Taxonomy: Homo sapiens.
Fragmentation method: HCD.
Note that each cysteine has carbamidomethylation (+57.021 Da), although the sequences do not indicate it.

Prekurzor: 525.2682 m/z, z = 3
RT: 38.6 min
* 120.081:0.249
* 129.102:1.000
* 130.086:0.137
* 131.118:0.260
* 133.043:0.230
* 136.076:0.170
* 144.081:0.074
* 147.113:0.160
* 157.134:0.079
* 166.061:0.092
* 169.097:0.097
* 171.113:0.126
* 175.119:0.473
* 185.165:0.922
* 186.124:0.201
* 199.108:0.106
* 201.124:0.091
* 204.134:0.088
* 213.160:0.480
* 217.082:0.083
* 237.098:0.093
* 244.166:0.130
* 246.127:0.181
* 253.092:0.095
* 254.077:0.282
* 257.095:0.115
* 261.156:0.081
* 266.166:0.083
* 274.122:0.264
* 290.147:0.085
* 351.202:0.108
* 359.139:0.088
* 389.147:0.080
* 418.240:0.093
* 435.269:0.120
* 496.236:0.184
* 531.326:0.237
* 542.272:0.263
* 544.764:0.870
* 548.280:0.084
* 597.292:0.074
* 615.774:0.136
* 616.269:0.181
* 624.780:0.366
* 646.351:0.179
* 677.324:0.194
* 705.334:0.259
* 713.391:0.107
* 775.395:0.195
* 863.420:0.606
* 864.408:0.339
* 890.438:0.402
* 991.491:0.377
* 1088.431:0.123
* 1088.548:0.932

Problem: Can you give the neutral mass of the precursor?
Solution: Mass (neutral) 1572.783 Da, computed as (m/z − 1.00728) × 3.

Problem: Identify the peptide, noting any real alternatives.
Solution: IVICPTDEDLKDR, confident

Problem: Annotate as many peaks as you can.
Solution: 133.04 (Imm-C(cam)) | 175.12 (y1) | 185.17 (a2) | 213.16 (b2) | 266.17 (y4 2+) | 290.15 (y2) | 359.14 (CPT internal) | 418.24 (y3) | 496.24 (y8 2+) | 531.33 (y4) | 544.76 (y9 2+) | 615.77 (y10-H2O 2+) | 616.27 (y10-NH3 2+) | 624.78 (y10 2+) | 646.35 (y5) | 775.40 (y6)

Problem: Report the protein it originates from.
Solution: Heterogeneous nuclear ribonucleoprotein U-like protein 1 (HNRNPUL1, Q9BUJ2), residues 529 to 541.

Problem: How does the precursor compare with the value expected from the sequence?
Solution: The mass error is +0.6 ppm, as the calculated m/z is 525.2679.